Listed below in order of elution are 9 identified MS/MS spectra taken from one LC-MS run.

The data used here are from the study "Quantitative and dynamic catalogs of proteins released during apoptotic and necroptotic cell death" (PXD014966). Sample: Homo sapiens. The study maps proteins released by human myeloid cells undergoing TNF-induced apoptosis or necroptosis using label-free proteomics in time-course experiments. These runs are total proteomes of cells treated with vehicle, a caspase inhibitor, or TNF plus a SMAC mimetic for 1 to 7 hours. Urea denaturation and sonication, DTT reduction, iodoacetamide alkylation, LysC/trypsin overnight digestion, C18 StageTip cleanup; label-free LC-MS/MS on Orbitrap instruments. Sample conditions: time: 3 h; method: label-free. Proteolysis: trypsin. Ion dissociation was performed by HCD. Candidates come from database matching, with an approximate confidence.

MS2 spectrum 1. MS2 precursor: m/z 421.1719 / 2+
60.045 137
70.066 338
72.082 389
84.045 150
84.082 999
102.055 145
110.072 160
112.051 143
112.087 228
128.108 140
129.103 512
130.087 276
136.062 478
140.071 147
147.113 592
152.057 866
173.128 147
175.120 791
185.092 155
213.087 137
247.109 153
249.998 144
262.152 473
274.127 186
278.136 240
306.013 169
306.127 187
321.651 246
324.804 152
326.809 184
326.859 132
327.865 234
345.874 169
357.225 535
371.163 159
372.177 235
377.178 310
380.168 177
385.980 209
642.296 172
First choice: ETSM[+15.9949]DSR - 0.98
Calculated mass: 840.3283 Da
Precursor error: +1.1 ppm
Explained intensity: 24%
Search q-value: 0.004
Observed mass: 840.329 Da
Order not shown by the fragments: E1-T2, S3-M4
Fragment ions: 60.045 imm. S; 84.045 imm. E-H2O; 102.055 a1; 112.087 imm. R-NH3; 175.120 y1; 213.087 b2-H2O; 262.152 y2; 274.127 y5-CH4SO^2; 306.127 y5^2; 377.178 y3

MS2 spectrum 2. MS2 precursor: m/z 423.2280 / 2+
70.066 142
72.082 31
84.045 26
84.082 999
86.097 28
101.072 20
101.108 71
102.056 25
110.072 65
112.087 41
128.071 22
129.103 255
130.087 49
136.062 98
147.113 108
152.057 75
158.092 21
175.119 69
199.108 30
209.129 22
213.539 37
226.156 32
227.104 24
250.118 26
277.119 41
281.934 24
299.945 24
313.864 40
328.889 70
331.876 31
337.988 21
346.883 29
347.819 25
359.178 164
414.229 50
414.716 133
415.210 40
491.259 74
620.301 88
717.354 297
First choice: KPENTTR - 0.95
Calculated mass: 844.4403 Da
Precursor error: +1.4 ppm
Explained intensity: 64%
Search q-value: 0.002
Observed mass: 844.441 Da
Order not shown by the fragments: N4-T6
Fragment ions: 70.066 imm. P; 84.045 imm. E-H2O; 84.082 imm. K-NH3; 101.108 a1; 102.056 imm. E; 112.087 imm. R-NH3; 158.092 y1-NH3; 175.119 y1; 209.129 b2-NH3; 226.156 b2; 359.178 y6^2; 414.716 precursor-NH3^2; 491.259 y4; 620.301 y5; 717.354 y6

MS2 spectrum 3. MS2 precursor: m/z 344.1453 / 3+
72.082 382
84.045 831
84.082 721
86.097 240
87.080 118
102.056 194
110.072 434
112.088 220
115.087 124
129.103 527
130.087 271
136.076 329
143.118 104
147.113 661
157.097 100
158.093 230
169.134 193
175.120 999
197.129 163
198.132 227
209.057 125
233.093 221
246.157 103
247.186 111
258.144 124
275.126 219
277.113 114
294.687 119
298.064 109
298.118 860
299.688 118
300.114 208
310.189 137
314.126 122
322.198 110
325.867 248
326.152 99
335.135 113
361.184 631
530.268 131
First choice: HHYDSDEK - 0.90
Calculated mass: 1029.4152 Da
Precursor error: -1.1 ppm
Explained intensity: 40%
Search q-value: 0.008
Observed mass: 1029.414 Da
Order not shown by the fragments: Y3-D4, S5-E7
Fragment ions: 84.045 imm. E-H2O; 84.082 imm. K-NH3; 102.056 imm. E; 110.072 imm. H; 129.103 y1-H2O; 130.087 y1-NH3; 136.076 imm. Y; 147.113 y1; 258.144 y2-H2O; 275.126 b2; 277.113 b4^2

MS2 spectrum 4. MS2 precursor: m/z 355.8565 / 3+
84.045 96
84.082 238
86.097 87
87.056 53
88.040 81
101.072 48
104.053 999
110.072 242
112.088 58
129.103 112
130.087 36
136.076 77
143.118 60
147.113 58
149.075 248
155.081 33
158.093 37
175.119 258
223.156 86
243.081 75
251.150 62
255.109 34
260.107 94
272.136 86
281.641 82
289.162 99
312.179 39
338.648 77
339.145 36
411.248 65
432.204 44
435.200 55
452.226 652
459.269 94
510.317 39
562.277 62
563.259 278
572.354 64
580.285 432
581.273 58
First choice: NGQNAAVVHR - 0.90
Calculated mass: 1064.5475 Da
Precursor error: +0.1 ppm
Explained intensity: 19%
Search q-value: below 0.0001
Observed mass: 1064.548 Da
Order not shown by the fragments: N1-A6
Fragment ions: 84.045 imm. Q-NH3; 87.056 a1; 101.072 imm. Q; 110.072 imm. H; 112.088 imm. R-NH3; 158.093 y1-NH3; 175.119 y1; 272.136 a3; 312.179 y2; 411.248 y3; 510.317 y4

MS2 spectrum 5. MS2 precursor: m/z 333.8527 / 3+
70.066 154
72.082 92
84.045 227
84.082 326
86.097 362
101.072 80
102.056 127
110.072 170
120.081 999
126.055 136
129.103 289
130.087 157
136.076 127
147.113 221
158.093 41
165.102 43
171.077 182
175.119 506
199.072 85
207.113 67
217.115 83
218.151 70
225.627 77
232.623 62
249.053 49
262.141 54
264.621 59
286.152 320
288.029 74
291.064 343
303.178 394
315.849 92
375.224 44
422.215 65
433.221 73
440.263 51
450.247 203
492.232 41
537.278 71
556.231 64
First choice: M[+15.9949]RDHLIAK - 0.90
Calculated mass: 998.5331 Da
Precursor error: +3.1 ppm
Explained intensity: 25%
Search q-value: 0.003
Observed mass: 998.536 Da
Order not shown by the fragments: M1-H4
Fragment ions: 84.082 imm. K-NH3; 86.097 imm. L/I; 110.072 imm. H; 129.103 y1-H2O; 130.087 y1-NH3; 147.113 y1; 218.151 y2; 492.232 b4-CH4SO; 556.231 b4

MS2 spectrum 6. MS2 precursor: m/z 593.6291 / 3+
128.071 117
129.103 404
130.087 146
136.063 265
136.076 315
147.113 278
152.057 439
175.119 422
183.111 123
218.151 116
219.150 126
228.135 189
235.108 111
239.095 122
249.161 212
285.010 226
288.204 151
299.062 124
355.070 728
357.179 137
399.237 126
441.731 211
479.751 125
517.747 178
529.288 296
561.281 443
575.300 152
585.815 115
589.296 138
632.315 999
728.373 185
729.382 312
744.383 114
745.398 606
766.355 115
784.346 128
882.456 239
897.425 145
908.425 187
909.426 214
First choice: LNSHM[+15.9949]NALHLGSQANR - 0.90
Calculated mass: 1777.8642 Da
Precursor error: +0.7 ppm
Explained intensity: 35%
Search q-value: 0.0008
Observed mass: 1777.865 Da
Order not shown by the fragments: L1-N2, S3-A7, S12-N15
Fragment ions: 175.119 y1; 228.135 b2; 441.731 y8^2; 517.747 b9^2; 575.300 y5; 632.315 y6; 728.373 y7-NH3; 745.398 y7; 784.346 b7; 882.456 y8; 897.425 b8

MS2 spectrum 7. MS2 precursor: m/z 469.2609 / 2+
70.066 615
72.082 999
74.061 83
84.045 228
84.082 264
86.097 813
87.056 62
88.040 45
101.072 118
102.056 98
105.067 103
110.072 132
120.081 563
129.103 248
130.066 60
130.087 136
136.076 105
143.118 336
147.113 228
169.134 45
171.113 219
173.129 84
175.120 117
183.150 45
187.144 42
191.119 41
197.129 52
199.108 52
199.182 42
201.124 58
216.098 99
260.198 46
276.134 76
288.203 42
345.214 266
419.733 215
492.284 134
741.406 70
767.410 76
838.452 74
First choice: VAFQFPTK - 0.99
Calculated mass: 936.5069 Da
Precursor error: +0.4 ppm
Explained intensity: 66%
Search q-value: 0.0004
Observed mass: 936.507 Da
Order not shown by the fragments: F3-Q4, P6-T7
Fragment ions: 70.066 imm. P; 72.082 imm. V; 74.061 imm. T; 84.045 imm. Q-NH3; 84.082 imm. K-NH3; 101.072 imm. Q; 120.081 imm. F; 129.103 y1-H2O; 130.087 y1-NH3; 143.118 a2; 147.113 y1; 171.113 b2; 199.108 int. PT; 276.134 int. FQ; 345.214 y3; 492.284 y4; 767.410 y6; 838.452 y7

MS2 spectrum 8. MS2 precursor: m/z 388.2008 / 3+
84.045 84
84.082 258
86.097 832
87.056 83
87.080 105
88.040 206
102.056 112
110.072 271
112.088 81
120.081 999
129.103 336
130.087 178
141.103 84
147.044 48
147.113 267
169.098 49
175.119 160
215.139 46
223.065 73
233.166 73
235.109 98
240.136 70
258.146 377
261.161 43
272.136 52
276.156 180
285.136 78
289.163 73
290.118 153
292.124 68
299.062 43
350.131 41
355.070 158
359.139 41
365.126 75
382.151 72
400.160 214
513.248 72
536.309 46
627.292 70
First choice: DFHINFLEK - 0.99
Calculated mass: 1161.5819 Da
Precursor error: -1.1 ppm
Explained intensity: 78%
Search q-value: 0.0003
Observed mass: 1161.581 Da
Order not shown by the fragments: D1-H3, F6-L7
Fragment ions: 84.045 imm. E-H2O; 84.082 imm. K-NH3; 86.097 imm. L/I; 87.056 imm. N; 88.040 a1; 102.056 imm. E; 110.072 imm. H; 120.081 imm. F; 129.103 y1-H2O; 130.087 y1-NH3; 147.113 y1; 233.166 int. FL-CO; 235.109 a2; 258.146 y2-H2O; 261.161 int. FL; 276.156 y2; 285.136 int. FH; 382.151 b3-H2O; 400.160 b3; 513.248 b4; 536.309 y4; 627.292 b5

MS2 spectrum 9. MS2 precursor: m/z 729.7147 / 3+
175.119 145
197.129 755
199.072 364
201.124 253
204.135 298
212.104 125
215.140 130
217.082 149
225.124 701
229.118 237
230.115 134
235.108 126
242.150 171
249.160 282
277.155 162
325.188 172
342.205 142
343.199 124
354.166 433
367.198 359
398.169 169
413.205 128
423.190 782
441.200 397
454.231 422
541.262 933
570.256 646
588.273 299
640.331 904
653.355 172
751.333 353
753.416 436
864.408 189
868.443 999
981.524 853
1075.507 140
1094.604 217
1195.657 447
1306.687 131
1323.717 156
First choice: [-17.0265]-QLESFYIQTLLDIVSSYGK - 0.99
Calculated mass: 2186.1147 Da
Precursor error: +3.5 ppm
Explained intensity: 99%
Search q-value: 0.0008
Observed mass: 2186.122 Da
Order not shown by the fragments: Q1-L2, G18-K19
Fragment ions: 197.129 a2; 199.072 int. ES-H2O; 201.124 int. LD-CO; 204.135 y2; 212.104 int. QT-H2O; 215.140 int. TL; 217.082 int. ES; 225.124 b2; 229.118 int. LD; 230.115 int. QT; 235.108 int. SF; 242.150 int. IQ; 249.160 int. YI-CO; 277.155 int. YI; 325.188 int. IQT-H2O; 342.205 int. LLD; 343.199 int. IQT; 354.166 b3; 367.198 y3; 398.169 int. SFY; 413.205 a4; 423.190 b4-H2O; 441.200 b4; 454.231 y4; 541.262 y5; 570.256 b5-H2O; 588.273 b5; 640.331 y6; 653.355 y12-H2O^2; 751.333 b6; 753.416 y7; 864.408 b7; 868.443 y8; 981.524 y9; 1075.507 b9-H2O; 1094.604 y10; 1195.657 y11; 1306.687 y12-NH3; 1323.717 y12